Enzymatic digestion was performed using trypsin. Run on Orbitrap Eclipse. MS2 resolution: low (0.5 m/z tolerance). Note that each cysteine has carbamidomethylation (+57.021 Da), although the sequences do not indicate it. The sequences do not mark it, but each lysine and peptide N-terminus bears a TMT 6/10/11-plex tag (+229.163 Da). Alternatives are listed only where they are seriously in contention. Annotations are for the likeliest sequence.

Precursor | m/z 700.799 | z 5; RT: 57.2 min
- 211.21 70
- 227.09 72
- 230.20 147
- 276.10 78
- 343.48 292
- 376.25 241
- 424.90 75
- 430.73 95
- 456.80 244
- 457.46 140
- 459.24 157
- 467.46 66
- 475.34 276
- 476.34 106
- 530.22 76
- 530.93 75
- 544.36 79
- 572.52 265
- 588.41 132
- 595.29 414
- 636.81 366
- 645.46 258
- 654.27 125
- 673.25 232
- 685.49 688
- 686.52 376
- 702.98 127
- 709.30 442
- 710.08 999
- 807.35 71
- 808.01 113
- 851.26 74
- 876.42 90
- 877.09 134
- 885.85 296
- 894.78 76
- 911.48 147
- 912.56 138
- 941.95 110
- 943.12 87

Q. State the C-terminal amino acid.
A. That is lysine (K).

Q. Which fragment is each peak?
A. {"343.48": "y4++", "376.25": "y1", "475.34": "y2", "476.34": "y2 13C", "530.22": "b5++", "588.41": "y3", "595.29": "b6++", "645.46": "b7++", "685.49": "y4", "686.52": "y4 13C", "709.30": "b8++", "807.35": "b10++", "851.26": "b11++", "894.78": "b12++", "911.48": "y6"}

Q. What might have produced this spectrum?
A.
#1 KPLDFETQPVSSIVFQAENPEPLVK (confidence 99%)